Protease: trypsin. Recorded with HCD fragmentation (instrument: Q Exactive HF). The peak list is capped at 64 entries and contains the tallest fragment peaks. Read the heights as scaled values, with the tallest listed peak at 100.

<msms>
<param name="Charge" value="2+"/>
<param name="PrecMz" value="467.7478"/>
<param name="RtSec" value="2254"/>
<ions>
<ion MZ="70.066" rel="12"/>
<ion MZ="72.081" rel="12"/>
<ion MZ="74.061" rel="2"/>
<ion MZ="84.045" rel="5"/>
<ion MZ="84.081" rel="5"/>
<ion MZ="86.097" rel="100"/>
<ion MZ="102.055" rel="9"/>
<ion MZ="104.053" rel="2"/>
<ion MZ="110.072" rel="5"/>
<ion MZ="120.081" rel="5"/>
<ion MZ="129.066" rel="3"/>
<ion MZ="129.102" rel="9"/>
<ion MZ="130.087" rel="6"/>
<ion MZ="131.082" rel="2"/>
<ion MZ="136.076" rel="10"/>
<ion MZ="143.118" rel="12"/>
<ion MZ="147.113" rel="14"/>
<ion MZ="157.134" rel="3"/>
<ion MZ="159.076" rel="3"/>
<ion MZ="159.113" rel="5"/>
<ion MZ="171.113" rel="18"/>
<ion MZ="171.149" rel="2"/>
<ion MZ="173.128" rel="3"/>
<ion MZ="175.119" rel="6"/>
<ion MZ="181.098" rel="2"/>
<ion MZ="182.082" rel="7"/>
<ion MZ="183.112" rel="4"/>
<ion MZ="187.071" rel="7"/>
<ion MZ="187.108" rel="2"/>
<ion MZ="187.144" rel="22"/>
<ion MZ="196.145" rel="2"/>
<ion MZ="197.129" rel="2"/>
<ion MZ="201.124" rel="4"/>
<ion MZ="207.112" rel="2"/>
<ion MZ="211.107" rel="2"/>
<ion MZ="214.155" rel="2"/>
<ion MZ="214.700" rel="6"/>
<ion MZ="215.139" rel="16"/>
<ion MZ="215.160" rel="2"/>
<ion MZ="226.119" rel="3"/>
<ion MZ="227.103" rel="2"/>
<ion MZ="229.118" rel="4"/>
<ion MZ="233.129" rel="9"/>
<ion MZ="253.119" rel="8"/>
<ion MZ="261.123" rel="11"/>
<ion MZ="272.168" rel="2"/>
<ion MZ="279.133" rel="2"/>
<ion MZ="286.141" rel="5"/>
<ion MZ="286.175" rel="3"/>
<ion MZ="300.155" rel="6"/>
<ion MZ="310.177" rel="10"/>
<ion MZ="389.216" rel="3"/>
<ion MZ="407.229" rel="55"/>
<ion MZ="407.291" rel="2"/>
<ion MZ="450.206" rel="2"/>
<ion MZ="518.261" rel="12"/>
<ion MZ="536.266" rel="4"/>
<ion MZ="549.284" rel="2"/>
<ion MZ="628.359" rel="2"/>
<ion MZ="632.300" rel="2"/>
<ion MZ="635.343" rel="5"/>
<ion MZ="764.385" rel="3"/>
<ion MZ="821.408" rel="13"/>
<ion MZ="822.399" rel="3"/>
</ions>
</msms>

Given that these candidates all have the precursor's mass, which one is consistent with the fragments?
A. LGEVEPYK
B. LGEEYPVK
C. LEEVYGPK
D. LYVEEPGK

The answer is A.

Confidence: 0.99
Peak annotations: 147.113 y1; 310.177 y2; 407.229 y3; 536.266 y4; 635.343 y5; 764.385 y6; 821.408 y7; 171.113 b2; 300.155 b3; 129.102 y1-H2O; 130.087 y1-NH3; 389.216 y3-H2O; 518.261 y4-H2O; 143.118 a2; 159.076 internal-GE-CO; 187.071 internal-GE; 201.124 internal-EV-CO; 211.107 internal-EV-H2O; 227.103 internal-EP; 229.118 internal-EV; 233.129 internal-PY-CO; 261.123 internal-PY; 286.141 internal-GEV; 70.066 Imm-P; 72.081 Imm-V; 84.045 Imm-E-H2O; 84.081 Imm-K-NH3; 86.097 Imm-L/I; 102.055 Imm-E; 136.076 Imm-Y